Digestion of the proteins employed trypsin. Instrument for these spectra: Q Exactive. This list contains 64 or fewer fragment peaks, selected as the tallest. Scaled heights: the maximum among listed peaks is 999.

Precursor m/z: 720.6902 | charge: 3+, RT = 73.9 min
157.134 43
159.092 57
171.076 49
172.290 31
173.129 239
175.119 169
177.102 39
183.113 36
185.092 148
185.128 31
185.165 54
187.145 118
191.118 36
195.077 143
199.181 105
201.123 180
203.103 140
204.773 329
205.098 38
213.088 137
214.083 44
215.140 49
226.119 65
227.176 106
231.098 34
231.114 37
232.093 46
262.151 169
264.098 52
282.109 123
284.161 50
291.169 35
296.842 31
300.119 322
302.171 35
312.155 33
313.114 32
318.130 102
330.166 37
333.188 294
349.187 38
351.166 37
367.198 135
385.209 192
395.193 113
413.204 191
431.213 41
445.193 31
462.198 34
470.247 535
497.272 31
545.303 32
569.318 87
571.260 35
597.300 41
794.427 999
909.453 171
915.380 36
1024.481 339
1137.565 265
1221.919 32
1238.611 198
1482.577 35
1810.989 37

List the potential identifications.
{"ETSLLSSGFTLDDPQVHASR": "99%"}

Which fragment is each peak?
[(173.129, "internal-SL-CO"), (175.119, "y1"), (177.102, "internal-GF-CO"), (183.113, "internal-SL-H2O"), (187.145, "internal-TL-CO"), (199.181, "internal-LL-CO"), (201.123, "internal-SL"), (203.103, "a2"), (205.098, "internal-GF"), (213.088, "b2-H2O"), (214.083, "internal-SSG-H2O"), (215.140, "internal-TL"), (226.119, "internal-PQ"), (227.176, "internal-LL"), (231.098, "b2"), (232.093, "internal-SSG"), (262.151, "y2"), (284.161, "internal-TSL-H2O"), (300.119, "b3-H2O"), (302.171, "internal-TSL"), (312.155, "internal-TLD-H2O"), (318.130, "b3"), (330.166, "internal-TLD"), (333.188, "y3"), (349.187, "y6++"), (413.204, "b4-H2O"), (431.213, "b4"), (445.193, "internal-TLDD"), (470.247, "y4"), (569.318, "y5"), (794.427, "y7"), (909.453, "y8"), (1024.481, "y9"), (1137.565, "y10"), (1238.611, "y11")]